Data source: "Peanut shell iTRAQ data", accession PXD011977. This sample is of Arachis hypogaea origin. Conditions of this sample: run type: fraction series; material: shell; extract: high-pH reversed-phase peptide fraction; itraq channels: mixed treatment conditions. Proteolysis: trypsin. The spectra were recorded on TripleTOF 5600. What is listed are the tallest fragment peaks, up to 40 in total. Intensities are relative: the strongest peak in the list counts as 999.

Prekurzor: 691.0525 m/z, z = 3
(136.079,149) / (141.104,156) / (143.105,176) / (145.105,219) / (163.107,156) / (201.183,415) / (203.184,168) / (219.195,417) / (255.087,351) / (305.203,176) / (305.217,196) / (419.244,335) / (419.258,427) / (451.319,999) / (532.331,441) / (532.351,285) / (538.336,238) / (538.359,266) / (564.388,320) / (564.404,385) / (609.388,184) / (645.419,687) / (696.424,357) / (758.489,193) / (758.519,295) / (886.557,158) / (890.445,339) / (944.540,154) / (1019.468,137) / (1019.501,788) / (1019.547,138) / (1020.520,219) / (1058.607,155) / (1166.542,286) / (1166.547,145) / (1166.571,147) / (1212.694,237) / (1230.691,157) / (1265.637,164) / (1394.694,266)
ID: (itraq8)-NVDGAEEFVEILK(itraq8)
Assignment confidence: very strong
Not ruled out: -
Precursor mass error: -4.9 ppm
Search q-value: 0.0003
Residues the ladder does not order: V2-E6
Annotation: tag ion 305.22, b1 419.26, y1 451.32, y2 564.40, b6 890.45, b7 1019.50, b8 1166.57, b9 1265.64, b10 1394.69